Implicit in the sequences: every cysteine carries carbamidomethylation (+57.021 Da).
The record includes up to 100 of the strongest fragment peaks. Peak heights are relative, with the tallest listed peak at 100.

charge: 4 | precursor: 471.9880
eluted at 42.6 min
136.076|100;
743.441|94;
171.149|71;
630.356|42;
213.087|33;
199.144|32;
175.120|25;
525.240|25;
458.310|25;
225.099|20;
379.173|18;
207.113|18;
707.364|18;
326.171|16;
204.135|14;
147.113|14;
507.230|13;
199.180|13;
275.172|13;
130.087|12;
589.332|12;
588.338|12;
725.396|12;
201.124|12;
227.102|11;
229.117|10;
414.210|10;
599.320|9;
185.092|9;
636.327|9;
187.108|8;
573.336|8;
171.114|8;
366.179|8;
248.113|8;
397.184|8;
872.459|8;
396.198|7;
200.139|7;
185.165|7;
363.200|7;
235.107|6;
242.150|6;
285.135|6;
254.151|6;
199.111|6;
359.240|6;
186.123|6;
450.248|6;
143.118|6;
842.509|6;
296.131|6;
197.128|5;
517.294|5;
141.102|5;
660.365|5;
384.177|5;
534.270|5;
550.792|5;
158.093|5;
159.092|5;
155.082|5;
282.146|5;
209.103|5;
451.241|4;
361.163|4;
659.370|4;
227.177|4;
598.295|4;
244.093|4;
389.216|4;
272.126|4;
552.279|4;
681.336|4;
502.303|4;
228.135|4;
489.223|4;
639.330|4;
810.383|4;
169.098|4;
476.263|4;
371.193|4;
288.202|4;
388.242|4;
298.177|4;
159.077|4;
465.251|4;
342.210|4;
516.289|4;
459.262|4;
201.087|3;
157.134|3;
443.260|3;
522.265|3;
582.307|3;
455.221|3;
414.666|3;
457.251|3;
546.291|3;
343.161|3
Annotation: 147.113 (y1), 204.135 (y2), 275.172 (y3), 517.294 (y5), 588.338 (y6), 725.396 (y7), 363.200 (y7 2+), 872.459 (y8), 550.792 (y10 2+), 599.320 (y11 2+), 225.099 (b2), 296.131 (b3), 397.184 (b4), 525.240 (b5), 507.230 (b9 2+), 130.087 (y1-NH3), 186.123 (y2-H2O), 187.108 (y2-NH3), 379.173 (b4-H2O), 384.177 (b7-H2O 2+), 242.150 (internal IAG), 326.171 (internal PDI), 371.193 (internal EIAG), 681.336 (internal PDIFHA), 136.076 (imm(Y))
Top hit: HSATQYPDIFHAEIAGK (0.99)
Mods: none
Chemical formula: C85H125N23O26
Calculated mass: 1883.9166 Da
Mass error: +3.3 ppm
Intensity explained: 33%
Bond coverage: 13 of 16
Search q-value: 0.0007
Protein match: Malate dehydrogenase (mdh, A0ABY6IAB7)
Residues: 188-204
Organism: Streptomyces peucetius
Measured neutral mass: 1883.923 Da
Cleavage: one end was not made by the enzyme

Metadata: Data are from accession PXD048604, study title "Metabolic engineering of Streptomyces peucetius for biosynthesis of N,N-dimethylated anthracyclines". This one is from Streptomyces peucetius subsp. caesius. The digesting enzyme was trypsin. Note that the data were acquired on Q Exactive HF with HCD fragmentation.